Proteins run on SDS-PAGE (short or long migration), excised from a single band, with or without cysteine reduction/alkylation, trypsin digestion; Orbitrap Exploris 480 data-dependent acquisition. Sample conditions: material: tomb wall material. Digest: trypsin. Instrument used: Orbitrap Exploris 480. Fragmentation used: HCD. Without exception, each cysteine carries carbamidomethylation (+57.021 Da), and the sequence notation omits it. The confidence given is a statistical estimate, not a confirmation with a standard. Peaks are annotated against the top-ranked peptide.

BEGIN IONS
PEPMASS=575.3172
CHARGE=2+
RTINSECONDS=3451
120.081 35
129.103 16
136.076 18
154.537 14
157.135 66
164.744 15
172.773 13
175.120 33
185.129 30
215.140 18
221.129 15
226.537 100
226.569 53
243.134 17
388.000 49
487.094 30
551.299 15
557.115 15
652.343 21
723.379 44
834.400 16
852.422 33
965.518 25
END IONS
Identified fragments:
y1: 175.12
y5: 551.30
y6: 652.34
y7: 723.38
y8: 852.42
b2: 185.13
a2: 157.14
int LE-CO: 215.14
int LE: 243.13
imm. F: 120.08
Likeliest peptide: ALLEATAFGTR - 99%
Formula: C51H84N14O16; Calculated mass: 1148.6190 Da; Share of listed intensity explained: 45%; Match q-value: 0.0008; Measured neutral mass: 1148.620 Da; Residues whose order the peaks leave open: A1-L2, A7-T10